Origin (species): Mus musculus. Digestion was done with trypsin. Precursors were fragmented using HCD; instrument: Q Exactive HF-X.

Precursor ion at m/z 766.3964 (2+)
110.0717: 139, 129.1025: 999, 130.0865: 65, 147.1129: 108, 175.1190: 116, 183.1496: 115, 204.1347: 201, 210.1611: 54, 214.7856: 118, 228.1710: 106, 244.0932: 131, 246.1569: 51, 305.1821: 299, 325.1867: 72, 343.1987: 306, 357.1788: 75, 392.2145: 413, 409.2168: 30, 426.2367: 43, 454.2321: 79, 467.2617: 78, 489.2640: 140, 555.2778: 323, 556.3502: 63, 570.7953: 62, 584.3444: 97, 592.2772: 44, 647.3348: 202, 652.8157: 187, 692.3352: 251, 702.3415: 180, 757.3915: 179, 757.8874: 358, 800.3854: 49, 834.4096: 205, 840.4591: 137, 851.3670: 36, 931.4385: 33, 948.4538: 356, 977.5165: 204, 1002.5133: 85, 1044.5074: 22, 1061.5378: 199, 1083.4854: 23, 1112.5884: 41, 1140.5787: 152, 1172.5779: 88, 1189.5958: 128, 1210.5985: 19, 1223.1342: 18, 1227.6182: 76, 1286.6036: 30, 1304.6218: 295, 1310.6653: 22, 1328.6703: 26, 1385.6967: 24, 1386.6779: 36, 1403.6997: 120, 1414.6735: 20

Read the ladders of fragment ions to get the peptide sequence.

Converting the precursor at m/z 766.3964 (2+) to neutral mass gives 1530.778 Da.

y ions in order from the C-terminus, measured from water plus a proton (19.018):
y1 147.1129: +128.0951 = K
y2 204.1347: +57.0218 = G
y3 305.1821: +101.0474 = T
y4 392.2145: +87.0324 = S
y5 555.2778: +163.0633 = Y
y6 692.3352: +137.0574 = H
y8 834.4096: +142.0744 = possibly A + A
y9 948.4538: +114.0442 = N
y10 1061.5378: +113.0840 = L/I
y11 1189.5958: +128.0580 = Q
y12 1304.6218: +115.0260 = D
y13 1403.6997: +99.0779 = V
From the end of the y ladder to the whole peptide (MH+): 128.09 = K

Reading from the N-terminal end, the b series starts at a proton (1.007):
b2 228.1710: +227.1637 = a gap that fits K + V (order open)
b3 343.1987: +115.0277 = D
b5 584.3444: +241.1457 = a gap that fits L/I + Q (order open)
b(n) 840.4591: +256.1147 = possibly Q + Q
b(n) 977.5165: +137.0574 = H
b(n) 1140.5787: +163.0622 = Y
b(n) 1227.6182: +87.0395 = S
b(n) 1328.6703: +101.0521 = T
b(n) 1385.6967: +57.0264 = G
From the final b ion to the full peptide (MH+, water subtracted): 128.08 = K

These steps get as far as KVDQLN{142.0744}HYSTGK, leaving the gaps open. Any L could be I.

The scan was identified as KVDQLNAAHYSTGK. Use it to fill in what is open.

142.0744 = AA (calculated 142.074)
Calculated mass 1530.779 Da; observed 1530.778 Da.

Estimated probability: 0.99
Annotated peaks: 110.0717 immonium H; 129.1025 y1-H2O; 130.0865 y1-NH3; 147.1129 y1; 204.1347 y2; 210.1611 b2-H2O; 228.1710 b2; 244.0932 internal-DQ; 305.1821 y3; 325.1867 b3-H2O; 343.1987 b3; 357.1788 internal-DQL; 392.2145 y4; 454.2321 b4-NH3; 489.2640 b9++; 555.2778 y5; 556.3502 a5; 570.7953 b10++; 584.3444 b5; 652.8157 y12++; 692.3352 y6; 702.3415 y13++; 757.3915 parent-H2O++; 757.8874 parent-NH3++; 834.4096 y8; 840.4591 b8; 931.4385 y9-NH3; 948.4538 y9; 977.5165 b9; 1044.5074 y10-NH3; 1061.5378 y10; 1112.5884 a10; 1140.5787 b10; 1172.5779 y11-NH3; 1189.5958 y11; 1210.5985 b11-NH3; 1227.6182 b11; 1286.6036 y12-H2O; 1304.6218 y12; 1310.6653 b12-H2O; 1328.6703 b12; 1385.6967 b13; 1386.6779 y13-NH3; 1403.6997 y13